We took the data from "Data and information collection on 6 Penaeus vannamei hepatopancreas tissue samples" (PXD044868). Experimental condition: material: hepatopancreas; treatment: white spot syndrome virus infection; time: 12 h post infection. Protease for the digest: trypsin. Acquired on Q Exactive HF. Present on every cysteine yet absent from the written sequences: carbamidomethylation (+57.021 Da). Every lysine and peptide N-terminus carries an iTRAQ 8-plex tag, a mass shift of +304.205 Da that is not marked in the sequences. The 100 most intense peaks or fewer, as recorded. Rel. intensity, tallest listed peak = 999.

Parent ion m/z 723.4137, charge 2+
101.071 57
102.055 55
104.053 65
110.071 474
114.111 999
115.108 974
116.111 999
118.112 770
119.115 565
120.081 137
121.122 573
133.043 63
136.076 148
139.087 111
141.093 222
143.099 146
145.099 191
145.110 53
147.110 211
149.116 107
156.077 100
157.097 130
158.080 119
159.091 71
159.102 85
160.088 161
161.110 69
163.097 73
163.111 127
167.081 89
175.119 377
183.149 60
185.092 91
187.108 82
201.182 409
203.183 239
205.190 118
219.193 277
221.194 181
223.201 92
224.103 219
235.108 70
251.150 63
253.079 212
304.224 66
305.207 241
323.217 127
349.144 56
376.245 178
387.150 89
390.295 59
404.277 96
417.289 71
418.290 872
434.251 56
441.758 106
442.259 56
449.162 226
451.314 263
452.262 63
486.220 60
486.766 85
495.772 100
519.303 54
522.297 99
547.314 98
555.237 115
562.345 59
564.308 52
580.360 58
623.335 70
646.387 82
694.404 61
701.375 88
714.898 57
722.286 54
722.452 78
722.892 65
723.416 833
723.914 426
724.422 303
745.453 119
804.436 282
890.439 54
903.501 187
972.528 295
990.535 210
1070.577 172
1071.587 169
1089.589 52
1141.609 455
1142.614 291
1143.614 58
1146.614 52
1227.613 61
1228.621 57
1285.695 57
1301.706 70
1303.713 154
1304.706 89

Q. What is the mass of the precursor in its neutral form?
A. 1444.813 Da, which is the difference m/z − 1.00728 multiplied by 2.

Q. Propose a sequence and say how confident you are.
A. AGNVVHLFER (0.99)

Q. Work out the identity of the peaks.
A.
y1: 175.119
y4: 564.308
y5: 701.375
y9: 1070.577
b1: 376.245
b3: 547.314
b4: 646.387
b5: 745.453
b6++: 441.758
precursor-NH3++: 714.898
precursor++: 723.416
imm(E): 102.055
imm(H): 110.071
tag reporter: 114.111
tag reporter: 115.108
tag reporter: 116.111
tag reporter: 118.112
tag reporter: 119.115
tag reporter: 121.122
b6++ M+1: 442.259
precursor++ M+1: 723.914
precursor++ M+2: 724.422
y9 M+1: 1071.587